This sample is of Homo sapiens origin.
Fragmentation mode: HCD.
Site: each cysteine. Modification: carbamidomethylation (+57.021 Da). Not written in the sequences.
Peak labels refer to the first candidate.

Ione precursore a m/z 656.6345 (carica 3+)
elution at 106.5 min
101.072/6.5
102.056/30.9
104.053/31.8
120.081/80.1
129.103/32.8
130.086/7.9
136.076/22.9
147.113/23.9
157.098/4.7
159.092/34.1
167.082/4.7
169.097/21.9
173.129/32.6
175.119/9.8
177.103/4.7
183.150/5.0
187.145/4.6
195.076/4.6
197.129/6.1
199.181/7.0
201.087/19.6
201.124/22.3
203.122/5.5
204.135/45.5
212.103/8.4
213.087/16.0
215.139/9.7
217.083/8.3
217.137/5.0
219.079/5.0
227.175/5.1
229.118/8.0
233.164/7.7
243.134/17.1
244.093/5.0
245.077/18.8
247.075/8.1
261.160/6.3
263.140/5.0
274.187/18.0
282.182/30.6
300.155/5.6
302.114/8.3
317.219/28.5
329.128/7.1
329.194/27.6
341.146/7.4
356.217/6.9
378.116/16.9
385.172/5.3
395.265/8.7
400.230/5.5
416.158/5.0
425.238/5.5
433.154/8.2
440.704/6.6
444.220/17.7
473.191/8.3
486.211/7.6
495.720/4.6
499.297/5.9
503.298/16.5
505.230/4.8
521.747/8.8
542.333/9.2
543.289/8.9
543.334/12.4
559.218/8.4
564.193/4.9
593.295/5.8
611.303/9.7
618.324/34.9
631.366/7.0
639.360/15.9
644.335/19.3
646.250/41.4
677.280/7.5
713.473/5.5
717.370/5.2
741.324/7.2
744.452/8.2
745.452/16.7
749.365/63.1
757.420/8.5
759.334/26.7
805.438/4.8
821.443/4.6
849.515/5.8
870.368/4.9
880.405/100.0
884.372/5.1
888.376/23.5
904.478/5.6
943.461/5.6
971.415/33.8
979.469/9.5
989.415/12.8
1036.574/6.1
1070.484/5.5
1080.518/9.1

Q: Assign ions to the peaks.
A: 147.11: y1+, 204.14: y2+, 317.22: y3+, 503.30: y4+, 618.32: y5+, 749.37: y6+, 880.41: y7+, 440.70: y7++, 979.47: y8+, 1080.52: y9+, 416.16: b4+, 646.25: b6+, 759.33: b7+, 888.38: b8+, 989.42: b9+, 129.10: y1-H2O+, 130.09: y1-NH3+, 167.08: b2-H2O+, 741.32: b7-H2O+, 870.37: b8-H2O+, 971.42: b9-H2O+, 1070.48: b10-H2O+, 157.10: a2+, 169.10: internal PA, 173.13: internal TV-CO, 201.12: internal TV, 215.14: internal EL-CO, 219.08: internal MD-CO, 243.13: internal EL, 247.08: internal MD, 302.11: internal DW, 329.13: internal PAC, 378.12: internal MMD, 433.15: internal MDW, 559.22: internal PACTE, 564.19: internal MMDW, 102.06: immonium E, 104.05: immonium M, 159.09: immonium W

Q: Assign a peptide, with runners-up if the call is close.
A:
- SPACTELETVMMDWLGK (0.99)

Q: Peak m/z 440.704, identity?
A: The signal at m/z 440.704 is annotated y7++: the last 7 residues (MMDWLGK), charge 2+.

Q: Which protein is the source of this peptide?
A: Aromatic-L-amino-acid decarboxylase (DDC, P20711), residues 108 to 124.

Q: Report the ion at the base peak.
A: At m/z 880.405 the ion is y7+, which denotes the last 7 residues (MMDWLGK), charge 1+.